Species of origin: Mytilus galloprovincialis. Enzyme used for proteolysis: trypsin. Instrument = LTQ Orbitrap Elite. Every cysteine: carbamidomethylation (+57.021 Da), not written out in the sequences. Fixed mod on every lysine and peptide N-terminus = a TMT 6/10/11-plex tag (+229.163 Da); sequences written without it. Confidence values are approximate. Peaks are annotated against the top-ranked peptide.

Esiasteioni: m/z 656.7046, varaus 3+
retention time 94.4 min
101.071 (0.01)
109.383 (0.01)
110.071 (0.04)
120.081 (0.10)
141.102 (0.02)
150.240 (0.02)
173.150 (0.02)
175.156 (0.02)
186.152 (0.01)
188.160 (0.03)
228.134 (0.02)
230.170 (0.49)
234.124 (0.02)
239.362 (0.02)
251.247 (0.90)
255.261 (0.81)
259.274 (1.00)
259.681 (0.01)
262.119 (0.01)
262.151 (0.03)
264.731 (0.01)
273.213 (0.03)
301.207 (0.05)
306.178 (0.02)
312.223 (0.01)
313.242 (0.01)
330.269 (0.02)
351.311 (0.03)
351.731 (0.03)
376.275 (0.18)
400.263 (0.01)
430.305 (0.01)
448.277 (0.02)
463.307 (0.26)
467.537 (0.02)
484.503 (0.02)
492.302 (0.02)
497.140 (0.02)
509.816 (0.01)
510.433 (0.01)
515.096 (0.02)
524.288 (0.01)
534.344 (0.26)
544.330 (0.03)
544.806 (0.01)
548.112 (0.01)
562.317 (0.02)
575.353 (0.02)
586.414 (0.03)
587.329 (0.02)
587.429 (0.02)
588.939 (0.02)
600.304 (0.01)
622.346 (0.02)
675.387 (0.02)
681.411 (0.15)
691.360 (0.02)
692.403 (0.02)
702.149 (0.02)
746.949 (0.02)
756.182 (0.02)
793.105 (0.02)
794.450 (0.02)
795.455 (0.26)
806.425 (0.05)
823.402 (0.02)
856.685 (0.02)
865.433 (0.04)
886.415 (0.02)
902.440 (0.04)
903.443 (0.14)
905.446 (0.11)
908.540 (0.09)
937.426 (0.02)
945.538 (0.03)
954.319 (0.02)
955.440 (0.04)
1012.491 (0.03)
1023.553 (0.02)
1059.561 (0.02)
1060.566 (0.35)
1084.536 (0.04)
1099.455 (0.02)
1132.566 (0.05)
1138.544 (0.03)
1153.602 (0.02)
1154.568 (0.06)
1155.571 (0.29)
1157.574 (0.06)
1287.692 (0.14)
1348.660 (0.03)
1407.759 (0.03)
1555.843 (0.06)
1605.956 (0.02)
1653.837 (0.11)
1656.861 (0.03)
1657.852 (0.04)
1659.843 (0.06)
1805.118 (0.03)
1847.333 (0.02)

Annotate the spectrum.
- imm(F), 120.08
- whole tag, 230.17
- b2++, 351.73
- y1, 376.28
- y2, 463.31
- y3, 534.34
- b6++, 587.33
- b1, 587.43
- y4, 681.41
- y5, 795.46
- y6, 908.54
- b4, 945.54
- b5, 1060.57
- b7, 1287.69

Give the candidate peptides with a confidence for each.
- KDENDINFASK - 0.99

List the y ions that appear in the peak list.
y1, y2, y3, y4, y5 and y6.

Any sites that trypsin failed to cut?
No cut occurred after K1, so the count is 1.

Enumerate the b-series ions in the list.
b1, b2, b4, b5, b6 and b7.